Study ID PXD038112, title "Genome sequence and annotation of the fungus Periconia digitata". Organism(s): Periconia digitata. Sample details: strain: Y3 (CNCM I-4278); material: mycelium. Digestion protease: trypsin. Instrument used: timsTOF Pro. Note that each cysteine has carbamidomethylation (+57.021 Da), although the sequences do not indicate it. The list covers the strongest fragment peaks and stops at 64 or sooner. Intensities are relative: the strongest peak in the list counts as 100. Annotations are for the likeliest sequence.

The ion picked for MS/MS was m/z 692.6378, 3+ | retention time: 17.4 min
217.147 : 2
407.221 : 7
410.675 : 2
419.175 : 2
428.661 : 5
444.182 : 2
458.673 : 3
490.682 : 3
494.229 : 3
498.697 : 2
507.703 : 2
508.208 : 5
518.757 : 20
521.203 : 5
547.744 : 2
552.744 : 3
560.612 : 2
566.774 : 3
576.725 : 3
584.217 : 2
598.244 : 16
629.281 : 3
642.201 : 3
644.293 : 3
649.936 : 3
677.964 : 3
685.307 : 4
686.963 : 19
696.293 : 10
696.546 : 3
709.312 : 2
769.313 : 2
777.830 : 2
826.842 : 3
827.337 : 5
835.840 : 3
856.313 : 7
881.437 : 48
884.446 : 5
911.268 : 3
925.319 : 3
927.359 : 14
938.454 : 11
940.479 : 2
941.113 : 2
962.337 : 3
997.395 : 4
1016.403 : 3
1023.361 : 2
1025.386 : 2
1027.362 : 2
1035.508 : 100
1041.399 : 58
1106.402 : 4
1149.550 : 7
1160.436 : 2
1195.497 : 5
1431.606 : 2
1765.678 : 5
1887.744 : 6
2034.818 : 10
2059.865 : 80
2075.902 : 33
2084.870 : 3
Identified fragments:
y3 +PYK 407.221
y5 +YD 685.307
y7 +PV 881.437
y8 +G 938.454
y9 +P 1035.508
y10 +N 1149.550
b4 494.229
b6 +SD 696.293
b7 +C 856.313
b7²⁺ 428.661
b8 +A 927.359
b9 +N 1041.399
b9²⁺ 521.203
b11 +PG 1195.497
b11²⁺ 598.244
b14²⁺ +PVY 777.830
y10-NH3²⁺ 566.774
b14-NH3²⁺ 769.313
b15-NH3²⁺ 826.842
prec-NH3³⁺ 686.963
prec 2075.902
b15-NH3²⁺ isotope 827.337
What it could be:
1) IHENSDCANPGPVYDPYK (confidence 0.99)
Explained intensity: 62%
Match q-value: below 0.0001
Source protein: Superoxide dismutase copper/zinc binding domain-containing protein (PDIGIT_LOCUS5991, A0A9W4XIK0)
Protein's organism: Periconia digitata
Residues the ladder does not order: I1-N4, S5-D6, P12-V13, P16-K18